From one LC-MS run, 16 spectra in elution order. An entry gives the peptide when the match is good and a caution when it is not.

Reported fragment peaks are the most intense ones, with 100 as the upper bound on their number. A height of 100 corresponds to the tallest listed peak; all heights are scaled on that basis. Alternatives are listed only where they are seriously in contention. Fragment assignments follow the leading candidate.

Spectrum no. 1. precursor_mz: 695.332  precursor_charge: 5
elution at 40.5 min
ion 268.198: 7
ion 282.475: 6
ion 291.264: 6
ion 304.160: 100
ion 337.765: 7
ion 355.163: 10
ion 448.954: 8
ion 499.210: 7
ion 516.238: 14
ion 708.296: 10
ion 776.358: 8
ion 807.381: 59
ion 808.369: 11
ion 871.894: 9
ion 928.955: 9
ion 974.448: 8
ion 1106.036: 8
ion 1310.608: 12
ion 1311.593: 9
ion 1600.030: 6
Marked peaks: 304.160 -> y2 +ER; 516.238 -> y4 +PD; 776.358 -> y6 +PY; 974.448 -> y8 +PT; 807.381 -> y13^2; 871.894 -> y14^2 +E; 499.210 -> y4-NH3
Candidate: VPEAGESHPTKEPEQIEPEQREPTPYPDER at M+1
Probability: 55%
Next best: none of these - 45%

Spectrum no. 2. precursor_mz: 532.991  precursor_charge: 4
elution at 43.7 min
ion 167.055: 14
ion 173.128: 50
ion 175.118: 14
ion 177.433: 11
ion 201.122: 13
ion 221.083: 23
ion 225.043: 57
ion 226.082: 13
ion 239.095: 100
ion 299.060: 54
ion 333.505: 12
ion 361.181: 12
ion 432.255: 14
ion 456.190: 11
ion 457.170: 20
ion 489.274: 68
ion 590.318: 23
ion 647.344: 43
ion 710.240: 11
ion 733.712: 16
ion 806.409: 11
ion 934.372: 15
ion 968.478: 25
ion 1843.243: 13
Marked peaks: 432.255 -> y3 +ERK; 489.274 -> y4 +G; 590.318 -> y5 +T; 647.344 -> y6 +G; 968.478 -> y9 +GTY; 226.082 -> b2-H2O; 934.372 -> b8-H2O
Candidate: QDFTVMDDHAGTYGTGERK at M+1
Probability: 90%
Modified residues: none | Monoisotopic mass: 2126.9327 Da | Matched intensity: 31% | From protein: Microtubule-associated protein (MAPT, A0ABI7XG37) | Position in protein: 6-24 | Protein's organism: Felis catus | Order not shown by the fragments: Q1-A10, G11-Y13, E17-K19

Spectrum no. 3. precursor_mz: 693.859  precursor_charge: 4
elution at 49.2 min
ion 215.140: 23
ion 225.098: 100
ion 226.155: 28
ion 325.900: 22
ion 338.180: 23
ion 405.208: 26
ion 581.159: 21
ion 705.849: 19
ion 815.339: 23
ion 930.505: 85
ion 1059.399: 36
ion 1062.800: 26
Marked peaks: 405.208 -> y4; 930.505 -> y9; 225.098 -> b2 +SH; 338.180 -> b3 +I; 226.155 -> internal-PK
Candidate: SHIEIIHGHAAFTSDPKPTVEVSGNK at M+1
Probability: 60%
Next best: none of these - 40%

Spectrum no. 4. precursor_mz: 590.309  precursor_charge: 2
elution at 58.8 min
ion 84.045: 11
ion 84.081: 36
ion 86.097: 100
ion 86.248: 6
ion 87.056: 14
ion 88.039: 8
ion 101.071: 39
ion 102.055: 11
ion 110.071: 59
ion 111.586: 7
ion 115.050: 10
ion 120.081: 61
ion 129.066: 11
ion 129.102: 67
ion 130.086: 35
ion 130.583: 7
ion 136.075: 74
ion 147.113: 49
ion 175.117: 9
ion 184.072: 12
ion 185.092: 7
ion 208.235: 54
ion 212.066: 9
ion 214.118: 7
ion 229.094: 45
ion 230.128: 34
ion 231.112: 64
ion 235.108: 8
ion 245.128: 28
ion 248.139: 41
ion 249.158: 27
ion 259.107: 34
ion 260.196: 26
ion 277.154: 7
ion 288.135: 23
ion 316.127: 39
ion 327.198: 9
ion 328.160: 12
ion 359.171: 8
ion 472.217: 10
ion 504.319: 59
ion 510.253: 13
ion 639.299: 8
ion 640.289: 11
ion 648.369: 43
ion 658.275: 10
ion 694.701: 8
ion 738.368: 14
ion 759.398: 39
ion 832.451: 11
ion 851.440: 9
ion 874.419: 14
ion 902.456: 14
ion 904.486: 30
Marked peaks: 147.113 -> y1 +K; 510.253 -> y4 +FSE; 639.299 -> y5 +E; 738.368 -> y6 +V; 851.440 -> y7 +I; 229.094 -> b2 +NN; 328.160 -> b3 +V; 129.102 -> y1-H2O; 130.086 -> y1-NH3; 212.066 -> b2-NH3; 87.056 -> a1; 84.045 -> Imm-E-H2O; 84.081 -> Imm-K-NH3; 86.097 -> Imm-L/I; 102.055 -> Imm-E; 120.081 -> Imm-F
Candidate: NNVIVEFSEK at M+1
Probability: 99%
Modified residues: none | Monoisotopic mass: 1177.5979 Da | Matched intensity: 35% | From protein: SGT1 homolog, MIS12 kinetochore complex assembly cochaperone (SUGT1, A0ABI7YR46) | Position in protein: 167-176 | Protein's organism: Felis catus | Order not shown by the fragments: F7-E9

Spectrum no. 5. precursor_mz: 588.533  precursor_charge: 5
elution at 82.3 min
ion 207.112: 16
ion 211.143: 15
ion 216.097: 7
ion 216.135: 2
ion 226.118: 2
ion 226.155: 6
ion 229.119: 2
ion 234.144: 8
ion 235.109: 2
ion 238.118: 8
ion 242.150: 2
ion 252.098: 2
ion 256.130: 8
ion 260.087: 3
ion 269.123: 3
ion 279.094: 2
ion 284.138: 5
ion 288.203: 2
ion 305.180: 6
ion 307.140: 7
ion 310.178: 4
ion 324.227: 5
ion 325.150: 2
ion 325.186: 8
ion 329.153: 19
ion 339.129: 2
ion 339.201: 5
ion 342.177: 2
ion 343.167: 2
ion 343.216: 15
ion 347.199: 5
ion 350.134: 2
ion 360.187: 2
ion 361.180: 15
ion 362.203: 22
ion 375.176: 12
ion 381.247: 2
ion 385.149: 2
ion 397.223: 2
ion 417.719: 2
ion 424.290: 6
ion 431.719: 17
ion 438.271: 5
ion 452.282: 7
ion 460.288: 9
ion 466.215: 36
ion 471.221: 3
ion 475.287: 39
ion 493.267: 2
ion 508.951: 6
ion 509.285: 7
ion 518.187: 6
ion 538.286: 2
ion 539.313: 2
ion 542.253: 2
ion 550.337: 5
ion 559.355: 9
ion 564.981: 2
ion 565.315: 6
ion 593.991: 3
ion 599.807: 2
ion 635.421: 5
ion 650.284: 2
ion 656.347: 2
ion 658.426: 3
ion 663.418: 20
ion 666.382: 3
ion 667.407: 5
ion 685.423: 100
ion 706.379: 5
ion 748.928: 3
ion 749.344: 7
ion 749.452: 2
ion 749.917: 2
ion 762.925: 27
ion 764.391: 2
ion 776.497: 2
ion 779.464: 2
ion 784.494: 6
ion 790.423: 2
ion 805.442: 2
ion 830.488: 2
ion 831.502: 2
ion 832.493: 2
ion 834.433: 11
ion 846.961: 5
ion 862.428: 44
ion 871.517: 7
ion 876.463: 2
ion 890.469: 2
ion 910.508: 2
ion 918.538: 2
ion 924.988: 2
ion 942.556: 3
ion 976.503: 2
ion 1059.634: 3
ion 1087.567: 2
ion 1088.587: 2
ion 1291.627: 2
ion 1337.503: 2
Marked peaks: 234.144 -> y2 +SK; 305.180 -> y3 +A; 362.203 -> y4 +G; 475.287 -> y5 +L; 685.423 -> y7 +PI; 343.216 -> y7^2; 784.494 -> y8 +V; 871.517 -> y9 +S; 942.556 -> y10 +A; 329.153 -> b3 +RGD; 466.215 -> b4 +H; 749.344 -> b6 +PW; 375.176 -> b6^2; 862.428 -> b7 +I; 431.719 -> b7^2; 1087.567 -> b9 +PK; 706.379 -> b12^2 +PVQ; 762.925 -> b13^2 +I; 508.951 -> b13^3; 846.961 -> b15^2 +PA; 564.981 -> b15^3; 593.991 -> b16^3 +S; 216.135 -> y2-H2O; 667.407 -> y7-H2O; 924.988 -> b17-H2O^2; 834.433 -> a7; 211.143 -> internal-IP; 216.097 -> internal-SQ; 226.155 -> internal-PK; 238.118 -> internal-PAS-H2O; 242.150 -> internal-QI; 256.130 -> internal-PAS; 284.138 -> internal-PW; 324.227 -> internal-PIL; 325.186 -> internal-PVQ; 339.201 -> internal-QIP; 381.247 -> internal-PILG; 397.223 -> internal-PWI; 438.271 -> internal-PVQI; 452.282 -> internal-PILGA; 471.221 -> internal-PASSQ; 539.313 -> internal-PILGAS; 542.253 -> internal-PASSQA; 663.418 -> internal-PKPVQI; 509.285 -> b13^3 13C; 565.315 -> b15^3 13C
Candidate: RGDHPWIPKPVQIPASSQASVPILGASK at M+2
Probability: 95%
Modified residues: none | Monoisotopic mass: 2935.6032 Da | Matched intensity: 75% | From protein: Microtubule associated protein 6 (MAP6, A0ABI7ZTN6) | Position in protein: 170-197 | Protein's organism: Felis catus | Order not shown by the fragments: R1-D3, P5-W6, P8-K9, P10-Q12, P14-A15, S17-Q18, P22-I23, S27-K28

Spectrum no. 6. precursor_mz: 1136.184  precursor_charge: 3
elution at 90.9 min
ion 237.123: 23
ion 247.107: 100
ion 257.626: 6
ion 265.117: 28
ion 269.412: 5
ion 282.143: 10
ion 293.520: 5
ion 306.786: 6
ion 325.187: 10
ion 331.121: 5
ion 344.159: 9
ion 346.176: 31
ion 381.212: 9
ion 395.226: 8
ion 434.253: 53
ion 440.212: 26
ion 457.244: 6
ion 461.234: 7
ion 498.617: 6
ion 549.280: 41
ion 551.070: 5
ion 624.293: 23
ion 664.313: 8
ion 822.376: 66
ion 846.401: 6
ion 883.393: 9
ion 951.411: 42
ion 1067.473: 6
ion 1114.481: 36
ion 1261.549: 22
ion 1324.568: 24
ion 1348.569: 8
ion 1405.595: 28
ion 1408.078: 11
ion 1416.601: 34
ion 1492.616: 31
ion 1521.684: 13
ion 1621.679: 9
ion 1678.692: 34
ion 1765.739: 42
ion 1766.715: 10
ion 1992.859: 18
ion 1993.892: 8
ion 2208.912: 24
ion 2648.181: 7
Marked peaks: 434.253 -> y3 +KMR; 549.280 -> y4 +D; 664.313 -> y5 +D; 822.376 -> y7 +GT; 951.411 -> y8 +E; 1114.481 -> y9 +Y; 1261.549 -> y10 +F; 1348.569 -> y11 +S; 1405.595 -> y12 +G; 1492.616 -> y13 +S; 1621.679 -> y14 +E; 1678.692 -> y15 +G; 1765.739 -> y16 +S; 1992.859 -> y18 +NL; 2208.912 -> y20 +SE; 2648.181 -> y24; 1324.568 -> y24^2; 1416.601 -> y26^2 +PS; 1521.684 -> y28^2 +PL; 265.117 -> b2 +YT; 461.234 -> b4 +VP; 1408.078 -> y26-NH3^2; 247.107 -> b2-H2O; 346.176 -> b3-H2O; 237.123 -> a2; 282.143 -> internal-PSP; 325.187 -> internal-PVQ; 331.121 -> internal-QDS; 381.212 -> internal-PSPV; 395.226 -> internal-PLPS; 440.212 -> internal-PVQD; 624.293 -> internal-PSPVQD
Candidate: YTVPLPSPVQDSENLSGESGSFYEGTDDKMR at M+1
Probability: 99%
Modified residues: none | Monoisotopic mass: 3404.5354 Da | Matched intensity: 91% | From protein: Microtubule-associated protein (MAP2, A0ABI7YUH5) | Position in protein: 1042-1072 | Protein's organism: Felis catus | Order not shown by the fragments: Y1-T2, P6-S7, P8-D11, S12-E13, N14-L15, G25-T26, K29-R31

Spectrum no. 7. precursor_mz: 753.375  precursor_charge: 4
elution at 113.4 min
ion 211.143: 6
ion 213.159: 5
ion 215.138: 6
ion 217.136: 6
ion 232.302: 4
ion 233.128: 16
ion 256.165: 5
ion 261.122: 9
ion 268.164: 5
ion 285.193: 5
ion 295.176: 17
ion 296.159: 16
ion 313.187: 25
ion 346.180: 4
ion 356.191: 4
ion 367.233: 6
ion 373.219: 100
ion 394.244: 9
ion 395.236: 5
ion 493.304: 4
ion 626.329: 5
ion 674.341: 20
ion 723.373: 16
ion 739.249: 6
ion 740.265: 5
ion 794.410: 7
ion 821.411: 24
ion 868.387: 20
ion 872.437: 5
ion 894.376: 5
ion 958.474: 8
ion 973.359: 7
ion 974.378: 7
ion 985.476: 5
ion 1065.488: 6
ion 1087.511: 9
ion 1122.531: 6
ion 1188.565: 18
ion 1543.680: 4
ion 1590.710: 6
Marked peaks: 373.219 -> y3 +PTR; 674.341 -> y6 +SVD; 821.411 -> y7 +F; 958.474 -> y8 +H; 1087.511 -> y9 +E; 1188.565 -> y10 +T; 1590.710 -> y13 +EC[+57.0215]I; 313.187 -> b3 +QAL; 356.191 -> y3-NH3; 295.176 -> b3-H2O; 296.159 -> b3-NH3; 394.244 -> b4-H2O; 395.236 -> b4-NH3; 493.304 -> b5-H2O; 285.193 -> a3; 213.159 -> internal-LV; 215.138 -> internal-IT; 233.128 -> internal-PY-CO; 256.165 -> internal-VVG; 261.122 -> internal-PY
Candidate: QALVVGKPSPYMFEC[+57.0215]ITEHFSVDPTR at M+2
Probability: 90%
Modified residues: carbamidomethylation on C15 | Monoisotopic mass: 3007.4572 Da | Matched intensity: 70% | From protein: Pyridoxal phosphatase (PDXP, A0ABI8A1X9) | Position in protein: 207-232 | Protein's organism: Felis catus | Order not shown by the fragments: Q1-L3, V4-F13, E14-I16, S21-D23, P24-R26

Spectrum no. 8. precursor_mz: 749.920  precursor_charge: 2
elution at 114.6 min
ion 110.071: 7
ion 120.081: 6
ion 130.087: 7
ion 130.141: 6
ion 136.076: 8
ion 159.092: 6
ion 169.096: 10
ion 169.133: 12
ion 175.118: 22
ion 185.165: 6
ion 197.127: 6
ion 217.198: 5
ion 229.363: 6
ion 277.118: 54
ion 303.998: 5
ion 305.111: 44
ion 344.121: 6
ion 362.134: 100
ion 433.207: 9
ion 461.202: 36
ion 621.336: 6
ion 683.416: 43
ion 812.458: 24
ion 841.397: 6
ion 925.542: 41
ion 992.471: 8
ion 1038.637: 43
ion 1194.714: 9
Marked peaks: 175.118 -> y1 +R; 683.416 -> y7; 812.458 -> y8 +E; 925.542 -> y9 +L; 1038.637 -> y10 +L; 1194.714 -> y12 +GV; 305.111 -> b2 +[+26.0157]-DY; 362.134 -> b3 +G; 461.202 -> b4 +V; 344.121 -> b3-H2O; 277.118 -> a2; 433.207 -> a4; 136.076 -> Imm-Y
Candidate: [+26.0157]-DYGVLLEGPGIALR
Probability: 85%
Next best: none of these - 15%
Modified residues: an acetaldehyde adduct on the N-terminus | Monoisotopic mass: 1497.8191 Da | Matched intensity: 81% | From protein: Thioredoxin-dependent peroxide reductase, mitochondrial (PRDX3, A0ABI7WRS3) | Position in protein: 172-185 | Protein's organism: Felis catus | Order not shown by the fragments: D1-Y2, G8-L13

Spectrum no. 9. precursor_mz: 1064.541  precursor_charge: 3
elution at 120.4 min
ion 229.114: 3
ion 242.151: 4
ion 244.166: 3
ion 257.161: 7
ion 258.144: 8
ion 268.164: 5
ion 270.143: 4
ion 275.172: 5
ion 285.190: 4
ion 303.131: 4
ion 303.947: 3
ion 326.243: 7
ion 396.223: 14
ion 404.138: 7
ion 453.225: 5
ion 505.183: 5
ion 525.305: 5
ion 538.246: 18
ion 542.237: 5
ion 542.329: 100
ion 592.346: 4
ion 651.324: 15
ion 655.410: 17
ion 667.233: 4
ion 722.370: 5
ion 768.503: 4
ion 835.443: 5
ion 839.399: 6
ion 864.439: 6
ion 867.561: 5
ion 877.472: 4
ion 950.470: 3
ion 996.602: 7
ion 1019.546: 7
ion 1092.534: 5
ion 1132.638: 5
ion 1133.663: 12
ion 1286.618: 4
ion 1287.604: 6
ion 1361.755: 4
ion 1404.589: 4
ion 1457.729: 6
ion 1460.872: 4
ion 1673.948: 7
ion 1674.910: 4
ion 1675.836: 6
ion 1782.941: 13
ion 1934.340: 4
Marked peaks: 275.172 -> y2 +QK; 542.329 -> y5 +PGL; 655.410 -> y6 +L; 768.503 -> y7 +L; 867.561 -> y8 +V; 996.602 -> y9 +E; 1133.663 -> y10 +H; 1361.755 -> y12 +EV; 1460.872 -> y13 +V; 1673.948 -> y16 +AAA; 303.131 -> b3 +SQS; 1404.589 -> b13; 257.161 -> y2-H2O; 258.144 -> y2-NH3; 525.305 -> y5-NH3; 1019.546 -> y19-NH3^2; 242.151 -> internal-LQ; 268.164 -> internal-LPG; 270.143 -> internal-PTA; 326.243 -> internal-VLL; 396.223 -> internal-PGLQ; 404.138 -> internal-SSND; 453.225 -> internal-AMHI; 538.246 -> internal-PTAMH; 651.324 -> internal-PTAMHI
Candidate: SQSSNDTFPTAMHIAAAVEVHEVLLPGLQK at M+1
Probability: 55%
Next best: SQSSN[+0.9840]DTFPTAMHIAAAVEVHEVLLPGLQK - 35%
From protein: Fumarate hydratase, mitochondrial (FH, A0ABI7WHS5) | Position in protein: 206-235 | Protein's organism: Felis catus

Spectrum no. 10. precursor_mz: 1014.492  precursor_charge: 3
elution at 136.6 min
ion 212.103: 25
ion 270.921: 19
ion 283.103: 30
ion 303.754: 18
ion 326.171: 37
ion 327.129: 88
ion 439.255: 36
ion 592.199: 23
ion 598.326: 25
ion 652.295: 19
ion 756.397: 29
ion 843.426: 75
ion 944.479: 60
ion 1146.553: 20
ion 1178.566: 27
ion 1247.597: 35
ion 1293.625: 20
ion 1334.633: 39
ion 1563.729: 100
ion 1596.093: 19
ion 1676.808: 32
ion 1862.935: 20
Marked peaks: 598.326 -> y5; 756.397 -> y7 +AS; 843.426 -> y8 +S; 944.479 -> y9 +T; 1146.553 -> y11 +MA; 1247.597 -> y12 +T; 1334.633 -> y13 +S; 1563.729 -> y16 +GTA; 1676.808 -> y17 +L; 1178.566 -> b11; 283.103 -> b3-H2O; 212.103 -> internal-NP; 326.171 -> internal-DPI; 327.129 -> internal-PND; 439.255 -> internal-PIDL; 652.295 -> internal-PNDPID
Candidate: EGNPNDPIDLLWLGTASTMATSASSHLNK at M+1
Probability: 85%
Next best: EGNPN[+0.9840]DPIDLLWLGTASTMATSASSHLNK - 5%
Modified residues: none | Monoisotopic mass: 3039.4608 Da | Matched intensity: 85% | From protein: Glutamine synthetase (GLUL, A0ABI7WDJ3) | Position in protein: 116-144 | Protein's organism: Felis catus | Order not shown by the fragments: E1-L11, G14-A16, M19-A20, A23-S24, S25-K29

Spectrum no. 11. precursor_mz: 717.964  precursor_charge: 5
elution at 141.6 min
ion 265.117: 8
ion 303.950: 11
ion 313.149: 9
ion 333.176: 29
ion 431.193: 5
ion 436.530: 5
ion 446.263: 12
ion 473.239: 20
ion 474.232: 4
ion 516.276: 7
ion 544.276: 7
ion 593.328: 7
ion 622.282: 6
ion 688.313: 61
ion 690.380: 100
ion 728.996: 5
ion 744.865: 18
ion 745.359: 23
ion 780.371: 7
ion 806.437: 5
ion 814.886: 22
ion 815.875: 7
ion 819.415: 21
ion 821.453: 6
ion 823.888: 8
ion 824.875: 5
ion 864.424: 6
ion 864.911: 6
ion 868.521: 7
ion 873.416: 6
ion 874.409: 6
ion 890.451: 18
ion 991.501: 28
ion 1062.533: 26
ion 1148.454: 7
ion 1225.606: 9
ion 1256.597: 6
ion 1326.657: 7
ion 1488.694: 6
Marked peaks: 333.176 -> y3 +DAK; 446.263 -> y4 +I; 593.328 -> y5 +F; 690.380 -> y6 +P; 819.415 -> y7 +E; 890.451 -> y8 +A; 991.501 -> y9 +T; 1062.533 -> y10 +A; 1225.606 -> y11 +Y; 1326.657 -> y12 +T; 688.313 -> b11^2; 1488.694 -> b12 +I; 744.865 -> b12^2; 780.371 -> b13^2 +A; 823.888 -> b14^2 +S; 873.416 -> b15^2 +V; 622.282 -> b10-NH3^2; 814.886 -> b14-H2O^2; 864.424 -> b15-H2O^2; 864.911 -> b15-NH3^2; 265.117 -> internal-TY; 473.239 -> internal-PFID; 544.276 -> internal-PFIDA
Candidate: VKVENHYDFQDIASVVALTQTYATAEPFIDAK at M+2
Probability: 85%
Next best: VKVENHYDFQDIASVVALTQ[+0.9840]TYATAEPFIDAK at M+1 - 5%
Modified residues: none | Monoisotopic mass: 3582.7882 Da | Matched intensity: 79% | From protein: Synapsin II (SYN2, A0ABI7WQI1) | Position in protein: 285-316 | Protein's organism: Felis catus | Order not shown by the fragments: V1-D11, V16-Q20, D30-K32

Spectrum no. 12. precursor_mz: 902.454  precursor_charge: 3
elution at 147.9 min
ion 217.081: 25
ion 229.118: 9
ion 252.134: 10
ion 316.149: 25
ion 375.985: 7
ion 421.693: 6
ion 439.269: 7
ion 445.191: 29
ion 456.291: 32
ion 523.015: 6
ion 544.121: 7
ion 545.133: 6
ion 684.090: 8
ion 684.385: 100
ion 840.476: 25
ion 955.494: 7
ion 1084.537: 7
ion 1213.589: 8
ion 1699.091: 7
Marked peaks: 456.291 -> y4; 684.385 -> y6 +PM; 840.476 -> y8 +GV; 955.494 -> y9 +D; 1084.537 -> y10 +E; 1213.589 -> y11 +E; 217.081 -> b2 +SE; 316.149 -> b3 +V; 445.191 -> b4 +E; 439.269 -> y4-NH3; 229.118 -> internal-EV
Candidate: SEVEIPATVTAFVFEEDGVPMPALR at M+1
Probability: 90%
Modified residues: none | Monoisotopic mass: 2703.3466 Da | Matched intensity: 83% | From protein: Class II aldolase/adducin N-terminal domain-containing protein (ADD2, A0ABI7XLT3) | Position in protein: 399-423 | Protein's organism: Felis catus | Order not shown by the fragments: S1-E2, I5-F14, G18-V19, P20-M21, P22-R25

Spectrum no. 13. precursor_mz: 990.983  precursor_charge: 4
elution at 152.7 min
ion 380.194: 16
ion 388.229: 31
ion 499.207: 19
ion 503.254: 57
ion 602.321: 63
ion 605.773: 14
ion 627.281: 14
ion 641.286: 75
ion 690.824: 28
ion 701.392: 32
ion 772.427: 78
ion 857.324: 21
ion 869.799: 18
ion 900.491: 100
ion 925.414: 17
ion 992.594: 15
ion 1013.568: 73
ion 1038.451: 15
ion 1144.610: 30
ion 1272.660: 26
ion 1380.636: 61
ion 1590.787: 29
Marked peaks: 388.229 -> y3 +NVR; 503.254 -> y4 +D; 602.321 -> y5 +V; 701.392 -> y6 +V; 772.427 -> y7 +A; 900.491 -> y8 +Q; 1013.568 -> y9 +I; 1144.610 -> y10 +M; 1272.660 -> y11 +Q; 925.414 -> b8; 605.773 -> b11^2 +LDG; 641.286 -> b12^2 +A; 1380.636 -> b13 +V; 690.824 -> b13^2; 1590.787 -> b15 +PI
Candidate: KQAEEDSHLDGAVPIPAASGN[+0.9840]GADDLQQMIQAVVDNVR at M+1
Probability: 60%
Next best: KQAEEDSHLDGAVPIPAASGNGADDLQQMIQAVVDNVR at M+2 - 25%; none of these - 15%
From protein: Enolase-phosphatase E1 (OTUD1, A0ABI7Z127) | Position in protein: 166-203 | Protein's organism: Felis catus

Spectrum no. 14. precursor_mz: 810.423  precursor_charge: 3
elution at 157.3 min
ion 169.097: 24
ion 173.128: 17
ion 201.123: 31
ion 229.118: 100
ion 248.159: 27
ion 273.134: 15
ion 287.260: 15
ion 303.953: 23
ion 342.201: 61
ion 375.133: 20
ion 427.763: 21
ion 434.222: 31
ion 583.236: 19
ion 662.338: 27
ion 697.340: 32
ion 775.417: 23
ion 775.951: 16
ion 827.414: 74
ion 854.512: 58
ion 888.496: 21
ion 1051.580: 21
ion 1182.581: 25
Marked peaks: 248.159 -> y2 +TK; 434.222 -> y4 +GE; 662.338 -> y6 +ID; 775.417 -> y7 +I; 888.496 -> y8 +L; 229.118 -> b2 +VE; 342.201 -> b3 +L; 201.123 -> a2; 169.097 -> internal-PA
Candidate: VELLPALTDNYM[+15.9949]YLIIDGETK at M+2
Probability: 85%
Next best: VELLPALTDN[+0.9840]YM[+15.9949]YLIIDGETK at M+1 - 5%
Modified residues: oxidation on M12 | Monoisotopic mass: 2426.2291 Da | Matched intensity: 49% | From protein: Hydroxyacylglutathione hydrolase, mitochondrial (IGFALS, A0ABI7WDT4) | Position in protein: 52-72 | Protein's organism: Felis catus | Order not shown by the fragments: V1-E2, L4-Y13, I16-D17, G18-E19, T20-K21

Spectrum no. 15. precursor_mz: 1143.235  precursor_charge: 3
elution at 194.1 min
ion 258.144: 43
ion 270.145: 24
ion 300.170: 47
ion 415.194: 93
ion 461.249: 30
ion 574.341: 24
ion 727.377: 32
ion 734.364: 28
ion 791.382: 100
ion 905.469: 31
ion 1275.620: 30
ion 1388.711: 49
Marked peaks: 461.249 -> y3 +WQK; 574.341 -> y4 +L; 734.364 -> y5 +C[+57.0215]; 791.382 -> y6 +G; 1275.620 -> y10; 1388.711 -> y11 +L; 300.170 -> b2 +IW; 415.194 -> b3 +D; 727.377 -> b6 +VNV; 258.144 -> y2-NH3
Candidate: IWDVNVNSVVSTFTMGSTVLDQQLGC[+57.0215]LWQK at M+2
Probability: 80%
Next best: IWDVNVN[+0.9840]SVVSTFTMGSTVLDQQLGC[+57.0215]LWQK at M+1 - 10%
From protein: WD repeat domain 1 (WDR1, A0ABI7ZXA9) | Position in protein: 260-289 | Protein's organism: Felis catus

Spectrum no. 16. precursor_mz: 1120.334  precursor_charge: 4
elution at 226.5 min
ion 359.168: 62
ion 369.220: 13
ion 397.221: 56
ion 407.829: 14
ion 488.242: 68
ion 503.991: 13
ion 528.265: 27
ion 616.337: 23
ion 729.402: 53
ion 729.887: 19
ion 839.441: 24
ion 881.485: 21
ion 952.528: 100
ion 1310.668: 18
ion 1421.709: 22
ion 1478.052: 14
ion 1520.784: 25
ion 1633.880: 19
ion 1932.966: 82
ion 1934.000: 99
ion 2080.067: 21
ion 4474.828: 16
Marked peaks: 488.242 -> y4; 616.337 -> y5 +K; 1421.709 -> y12; 1520.784 -> y13 +V; 1633.880 -> y14 +I; 1932.966 -> y17 +PMA; 2080.067 -> y18 +F; 881.485 -> b9; 952.528 -> b10 +A; 1310.668 -> b13 +PFN; 359.168 -> internal-PFN; 397.221 -> internal-PLW
Candidate: LPLGVC[+57.0215]AGIAPFNFPAMIPLWMFPMAIVC[+57.0215]GNTFLLKPSER at M+2
Probability: 85%
Next best: none of these - 15%
Modified residues: carbamidomethylation on C6 and carbamidomethylation on C29 | Monoisotopic mass: 4475.2893 Da | Matched intensity: 64% | From protein: methylmalonate-semialdehyde dehydrogenase (CoA acylating) (ALDH6A1, A0ABI8AAA9) | Position in protein: 209-248 | Protein's organism: Felis catus | Order not shown by the fragments: L1-I9, P11-N13, F14-M22, P24-A26, C29-L35, P37-R40

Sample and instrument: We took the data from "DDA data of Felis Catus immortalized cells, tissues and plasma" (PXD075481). Species of origin: Felis catus. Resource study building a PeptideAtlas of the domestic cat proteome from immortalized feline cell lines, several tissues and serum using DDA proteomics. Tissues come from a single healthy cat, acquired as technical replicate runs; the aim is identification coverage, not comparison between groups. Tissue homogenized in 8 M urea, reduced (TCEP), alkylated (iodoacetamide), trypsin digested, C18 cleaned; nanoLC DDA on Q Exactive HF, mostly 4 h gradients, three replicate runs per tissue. Sample conditions: material: brain tissue; health: healthy. Protease used: trypsin. Data were collected with HCD fragmentation on Q Exactive HF.